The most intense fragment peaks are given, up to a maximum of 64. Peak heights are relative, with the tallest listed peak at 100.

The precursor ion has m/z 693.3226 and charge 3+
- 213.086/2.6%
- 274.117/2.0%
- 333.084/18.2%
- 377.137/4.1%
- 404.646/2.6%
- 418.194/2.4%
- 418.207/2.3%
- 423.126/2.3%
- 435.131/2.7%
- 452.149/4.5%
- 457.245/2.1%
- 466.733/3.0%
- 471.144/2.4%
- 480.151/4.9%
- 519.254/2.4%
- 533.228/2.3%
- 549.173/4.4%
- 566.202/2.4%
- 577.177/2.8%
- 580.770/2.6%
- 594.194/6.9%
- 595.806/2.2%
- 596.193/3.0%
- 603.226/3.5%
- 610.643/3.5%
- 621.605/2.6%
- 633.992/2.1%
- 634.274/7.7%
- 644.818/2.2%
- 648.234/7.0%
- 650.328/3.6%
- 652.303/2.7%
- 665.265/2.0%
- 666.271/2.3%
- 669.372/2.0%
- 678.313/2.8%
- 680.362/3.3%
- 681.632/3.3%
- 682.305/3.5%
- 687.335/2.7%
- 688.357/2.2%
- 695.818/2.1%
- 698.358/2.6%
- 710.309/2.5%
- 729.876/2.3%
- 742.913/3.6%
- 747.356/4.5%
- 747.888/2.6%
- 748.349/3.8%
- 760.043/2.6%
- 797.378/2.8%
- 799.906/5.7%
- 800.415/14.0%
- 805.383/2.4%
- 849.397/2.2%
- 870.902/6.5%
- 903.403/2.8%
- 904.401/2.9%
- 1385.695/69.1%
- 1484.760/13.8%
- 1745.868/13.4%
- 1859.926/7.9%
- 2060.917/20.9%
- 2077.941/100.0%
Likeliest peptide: [Carbamidomethyl]-C[Carbamidomethyl]DFNVPLQDGKITDENR
Posterior probability: 70%
Peaks accounted for: b(2) at 333.084 | y(3) at 418.207 | b(3) at 480.151 | y(4) at 533.228 | a(4) at 566.202 | b(4) at 594.194 | y(5) at 634.274 | y(11)++ at 644.818 | y(6) at 747.356 | y(14)++ at 799.906 | b(7) at 903.403 | b(7) isotope at 904.401 | y(12) at 1385.695 | y(13) at 1484.760 | y(15) at 1745.868 | precursor at 2077.941

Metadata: Protein cleavage by trypsin.